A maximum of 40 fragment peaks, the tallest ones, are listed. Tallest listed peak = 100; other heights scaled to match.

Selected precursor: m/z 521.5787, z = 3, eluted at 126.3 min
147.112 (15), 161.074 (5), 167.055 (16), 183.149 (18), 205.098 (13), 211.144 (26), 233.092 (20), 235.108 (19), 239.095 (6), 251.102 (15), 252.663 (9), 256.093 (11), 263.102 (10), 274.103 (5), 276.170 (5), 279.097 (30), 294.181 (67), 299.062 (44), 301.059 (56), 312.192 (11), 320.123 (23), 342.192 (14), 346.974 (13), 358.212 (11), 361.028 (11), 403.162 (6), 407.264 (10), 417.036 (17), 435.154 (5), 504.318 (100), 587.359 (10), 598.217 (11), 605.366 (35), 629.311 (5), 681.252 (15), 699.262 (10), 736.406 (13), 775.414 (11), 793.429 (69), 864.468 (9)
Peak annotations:
  147.112 y1
  183.149 int. PL-CO
  205.098 int. FG
  211.144 int. PL
  235.108 int. DF-CO
  251.102 a2
  252.663 y4^2
  256.093 int. GDT-H2O
  263.102 int. DF
  274.103 int. GDT
  276.170 y2-H2O
  279.097 b2
  294.181 y2
  312.192 int. TPL
  320.123 int. DFG
  358.212 int. PLF
  407.264 y3
  435.154 int. DFGD
  504.318 y4
  587.359 y5-H2O
  598.217 b5
  605.366 y5
  681.252 b6-H2O
  699.262 b6
  736.406 y6
  775.414 y7-H2O
  793.429 y7
  864.468 y8
Proposed sequence: YDFGDTAGMTPLFK
Reliability: almost certain
Chemical formula: C72H103N15O22S
Monoisotopic mass: 1561.7123 Da
Precursor error: +1.3 ppm
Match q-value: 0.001
Neutral mass: 1561.714 Da

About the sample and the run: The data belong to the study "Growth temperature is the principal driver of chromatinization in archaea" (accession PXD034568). Recorded for this sample: organism: Methanomassiliicoccus luminyensis; strain: DSM 25720; material: cells; extract: whole cell extract; time: 10 days growth. Digestion of the proteins employed trypsin. Measured on Q Exactive (HCD).